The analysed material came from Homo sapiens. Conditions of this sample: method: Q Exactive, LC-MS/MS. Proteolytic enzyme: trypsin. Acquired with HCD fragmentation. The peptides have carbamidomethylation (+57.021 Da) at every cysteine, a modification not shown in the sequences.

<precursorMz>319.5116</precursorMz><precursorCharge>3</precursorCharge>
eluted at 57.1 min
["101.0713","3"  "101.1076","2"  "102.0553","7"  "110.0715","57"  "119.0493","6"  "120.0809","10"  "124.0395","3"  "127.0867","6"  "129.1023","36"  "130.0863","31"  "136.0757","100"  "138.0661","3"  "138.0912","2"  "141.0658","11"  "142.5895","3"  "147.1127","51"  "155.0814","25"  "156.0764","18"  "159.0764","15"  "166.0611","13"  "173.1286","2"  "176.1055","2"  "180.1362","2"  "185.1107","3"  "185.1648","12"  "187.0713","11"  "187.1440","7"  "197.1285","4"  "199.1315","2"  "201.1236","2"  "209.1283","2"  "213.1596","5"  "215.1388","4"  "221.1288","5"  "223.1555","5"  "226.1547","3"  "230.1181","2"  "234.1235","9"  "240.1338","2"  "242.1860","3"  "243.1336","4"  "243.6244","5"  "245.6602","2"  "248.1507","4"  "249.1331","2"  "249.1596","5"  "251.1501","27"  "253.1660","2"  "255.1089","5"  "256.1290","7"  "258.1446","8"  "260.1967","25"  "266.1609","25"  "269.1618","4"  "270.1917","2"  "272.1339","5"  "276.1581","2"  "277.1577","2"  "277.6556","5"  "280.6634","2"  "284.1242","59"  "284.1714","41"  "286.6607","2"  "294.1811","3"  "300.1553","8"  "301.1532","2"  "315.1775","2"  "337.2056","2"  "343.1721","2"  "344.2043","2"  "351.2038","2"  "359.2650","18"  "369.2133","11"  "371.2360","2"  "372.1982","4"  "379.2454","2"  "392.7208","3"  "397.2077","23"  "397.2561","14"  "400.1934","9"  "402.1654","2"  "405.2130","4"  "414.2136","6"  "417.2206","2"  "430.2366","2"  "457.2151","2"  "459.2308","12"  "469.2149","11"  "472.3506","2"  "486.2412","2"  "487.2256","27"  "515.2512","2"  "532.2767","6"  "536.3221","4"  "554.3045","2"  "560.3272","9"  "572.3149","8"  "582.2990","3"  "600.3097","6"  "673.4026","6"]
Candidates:
- PGELYIHK [almost certain]
Chemical formula: C45H69N11O12; Mass error: +0.3 ppm; Share of listed intensity explained: 62%; Bond coverage: 7 of 7; Protein match: NAD(P) transhydrogenase, mitochondrial (NNT, Q13423); Protein's organism: Homo sapiens; Precursor neutral mass: 955.513 Da
Peak annotations:
imm. K 101.1076
imm. E 102.0553
imm. H 110.0715
a2 127.0867
y1-H2O 129.1023
y1-NH3 130.0863
imm. Y 136.0757
y2++ 142.5895
y1 147.1127
b2 155.0814
internal GE-CO 159.0764
internal GE 187.0713
y3++ 199.1315
internal EL-CO 215.1388
internal IH-CO 223.1555
internal EL 243.1336
internal IH 251.1501
a3 256.1290
y2-H2O 266.1609
y4++ 280.6634
b3 284.1242
y2 284.1714
internal GEL 300.1553
y5++ 337.2056
a4 369.2133
y3-H2O 379.2454
y6-H2O++ 392.7208
b4 397.2077
y3 397.2561
internal YIH 414.2136
y7++ 430.2366
y5 673.4026